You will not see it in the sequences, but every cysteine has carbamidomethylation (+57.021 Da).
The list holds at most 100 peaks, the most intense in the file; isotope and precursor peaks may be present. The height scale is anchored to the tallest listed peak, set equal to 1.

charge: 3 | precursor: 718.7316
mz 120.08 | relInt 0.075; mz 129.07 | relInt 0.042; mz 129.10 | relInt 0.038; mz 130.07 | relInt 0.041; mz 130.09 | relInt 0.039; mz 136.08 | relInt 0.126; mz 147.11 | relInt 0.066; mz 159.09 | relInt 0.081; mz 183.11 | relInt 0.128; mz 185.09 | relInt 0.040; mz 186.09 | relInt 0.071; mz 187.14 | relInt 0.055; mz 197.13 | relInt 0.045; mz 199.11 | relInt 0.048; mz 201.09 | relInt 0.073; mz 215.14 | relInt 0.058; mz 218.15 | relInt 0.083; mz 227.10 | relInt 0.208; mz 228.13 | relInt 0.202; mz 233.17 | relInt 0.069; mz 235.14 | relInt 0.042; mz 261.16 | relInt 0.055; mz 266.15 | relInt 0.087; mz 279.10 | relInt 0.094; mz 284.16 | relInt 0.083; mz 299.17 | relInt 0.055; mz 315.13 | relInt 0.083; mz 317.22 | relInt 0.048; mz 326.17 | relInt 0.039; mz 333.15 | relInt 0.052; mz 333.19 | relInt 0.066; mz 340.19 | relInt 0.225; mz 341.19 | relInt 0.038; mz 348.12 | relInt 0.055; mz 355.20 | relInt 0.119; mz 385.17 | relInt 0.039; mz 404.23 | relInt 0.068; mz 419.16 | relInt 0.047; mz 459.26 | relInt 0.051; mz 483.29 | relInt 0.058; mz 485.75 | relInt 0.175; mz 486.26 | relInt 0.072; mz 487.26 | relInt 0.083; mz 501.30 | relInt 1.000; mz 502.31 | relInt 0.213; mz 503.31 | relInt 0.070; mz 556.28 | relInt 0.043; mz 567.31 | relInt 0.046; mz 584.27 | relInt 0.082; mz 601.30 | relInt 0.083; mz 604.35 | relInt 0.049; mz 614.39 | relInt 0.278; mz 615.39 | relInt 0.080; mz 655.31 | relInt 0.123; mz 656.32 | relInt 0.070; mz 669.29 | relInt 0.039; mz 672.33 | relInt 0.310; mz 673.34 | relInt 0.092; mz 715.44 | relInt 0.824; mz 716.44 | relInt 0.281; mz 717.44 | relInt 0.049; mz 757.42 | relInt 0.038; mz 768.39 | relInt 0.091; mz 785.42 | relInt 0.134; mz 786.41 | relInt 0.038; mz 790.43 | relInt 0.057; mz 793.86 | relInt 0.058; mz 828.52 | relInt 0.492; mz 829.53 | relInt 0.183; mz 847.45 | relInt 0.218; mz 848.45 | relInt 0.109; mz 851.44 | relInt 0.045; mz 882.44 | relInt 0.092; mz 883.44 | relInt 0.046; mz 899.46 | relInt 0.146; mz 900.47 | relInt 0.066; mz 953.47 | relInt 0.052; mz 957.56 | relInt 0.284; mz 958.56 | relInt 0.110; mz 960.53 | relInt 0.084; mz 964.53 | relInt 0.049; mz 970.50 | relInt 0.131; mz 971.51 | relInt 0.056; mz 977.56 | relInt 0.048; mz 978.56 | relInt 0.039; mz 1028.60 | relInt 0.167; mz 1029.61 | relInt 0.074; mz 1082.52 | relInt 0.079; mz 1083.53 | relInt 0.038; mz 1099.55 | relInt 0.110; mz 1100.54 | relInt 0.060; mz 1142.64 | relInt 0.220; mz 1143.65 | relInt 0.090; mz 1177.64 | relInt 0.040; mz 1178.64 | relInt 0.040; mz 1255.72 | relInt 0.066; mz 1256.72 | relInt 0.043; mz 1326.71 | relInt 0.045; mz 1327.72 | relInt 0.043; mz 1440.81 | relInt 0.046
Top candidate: GAVPELFNALNAEITLPSVAK
Match confidence: secure
Mass error: -0.1 ppm
Matched intensity: 71%
Bonds covered: 15 of 20
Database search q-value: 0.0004
Precursor neutral mass: 2153.173 Da
Stretches of unproven order: G1-A2, P4-L6, N8-A9, P17-S18
What each peak is: y5+ at 501.30; y7+ at 715.44; y8+ at 828.52; int PELFNA at 672.33; y9+ at 957.56; y7+ 13C at 716.44; y6+ at 614.39; int PEL at 340.19; y11+ at 1142.64; y5+ 13C at 502.31; int PE at 227.10; b3+ at 228.13; y8+ 13C at 829.53; y10+ at 1028.60; b9+ at 899.46; int PSVA at 355.20; y9+ 13C at 958.56; int PELFNA 13C at 673.34; b9-NH3+ at 882.44; y11+ 13C at 1143.65; int PSV-H2O at 266.15; int PELF at 487.26; int PSV at 284.16; int PELFN at 601.30; y2+ at 218.15; int NAE at 315.13; y6+ 13C at 615.39; immonium F at 120.08; y10+ 13C at 1029.61; int AE at 201.09; int NA at 186.09; y5+ 13C2 at 503.31; int LF-CO at 233.17; y1+ at 147.11; y12+ at 1255.72; b9+ 13C at 900.47; int IT at 215.14; y5-H2O+ at 483.29; int LF at 261.16; int IT-CO at 187.14; int NAL at 299.17; int FNA at 333.15; y7+ 13C2 at 717.44; y3+ at 317.22; int PE-CO at 199.11; b9-NH3+ 13C at 883.44; y14+ at 1440.81; b6+ at 567.31; int VP at 197.13; y12+ 13C at 1256.72; b2+ at 129.07; int PS at 185.09; y1-NH3+ at 130.09; int VPE at 326.17; y1-H2O+ at 129.10; int PEL 13C at 341.19

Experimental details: Proteolytic enzyme: trypsin. Which instrument and fragmentation? Q Exactive and HCD.